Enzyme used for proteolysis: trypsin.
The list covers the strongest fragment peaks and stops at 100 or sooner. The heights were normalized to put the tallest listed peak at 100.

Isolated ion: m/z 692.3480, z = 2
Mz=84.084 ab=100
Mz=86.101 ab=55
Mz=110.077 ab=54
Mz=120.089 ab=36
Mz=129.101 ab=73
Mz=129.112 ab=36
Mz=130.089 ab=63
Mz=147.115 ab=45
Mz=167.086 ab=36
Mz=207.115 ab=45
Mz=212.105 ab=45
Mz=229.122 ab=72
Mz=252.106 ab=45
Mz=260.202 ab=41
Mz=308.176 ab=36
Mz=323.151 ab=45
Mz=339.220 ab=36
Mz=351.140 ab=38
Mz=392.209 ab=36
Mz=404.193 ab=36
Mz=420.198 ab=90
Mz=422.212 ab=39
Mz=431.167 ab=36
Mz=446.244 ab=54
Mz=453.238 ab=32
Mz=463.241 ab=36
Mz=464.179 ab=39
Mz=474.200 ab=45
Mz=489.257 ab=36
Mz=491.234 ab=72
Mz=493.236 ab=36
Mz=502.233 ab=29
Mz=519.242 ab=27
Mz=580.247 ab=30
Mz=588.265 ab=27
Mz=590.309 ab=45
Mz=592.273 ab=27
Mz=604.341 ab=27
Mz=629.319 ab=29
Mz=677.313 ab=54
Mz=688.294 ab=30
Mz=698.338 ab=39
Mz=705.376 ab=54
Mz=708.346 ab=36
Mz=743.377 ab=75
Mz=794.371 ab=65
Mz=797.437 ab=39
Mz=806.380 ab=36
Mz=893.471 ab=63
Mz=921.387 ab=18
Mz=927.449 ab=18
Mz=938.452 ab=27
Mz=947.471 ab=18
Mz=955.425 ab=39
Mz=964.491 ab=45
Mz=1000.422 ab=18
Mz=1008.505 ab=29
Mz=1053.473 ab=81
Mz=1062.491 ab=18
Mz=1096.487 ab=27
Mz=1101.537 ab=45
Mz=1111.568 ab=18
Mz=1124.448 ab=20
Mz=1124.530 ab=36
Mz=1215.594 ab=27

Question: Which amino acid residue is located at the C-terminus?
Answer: K = lysine.

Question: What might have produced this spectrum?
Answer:
- APNHAVSFNDAIK [very high, 99%]

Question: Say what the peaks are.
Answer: b(4) = 420.198, b(10) = 1053.473, y(1)-H2O = 129.101, b(5) = 491.234, y(8) = 893.471, y(9) = 964.491, y(1) = 147.115, b(6) = 590.309, y(2) = 260.202, internal-NHAV = 422.212, internal-SFND = 464.179, a(5) = 463.241, b(8)-NH3^2+ = 404.193, b(8)-H2O = 806.380, b(11) = 1124.530, b(9) = 938.452, y(11) = 1215.594, y(9)-NH3 = 947.471

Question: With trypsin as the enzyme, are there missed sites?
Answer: No missed sites.

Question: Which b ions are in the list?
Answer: b4, b5, b6, b9, b10 and b11.

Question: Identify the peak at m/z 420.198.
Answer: m/z 420.198 is due to b(4), that is, the first 4 residues (APNH), charge 1+.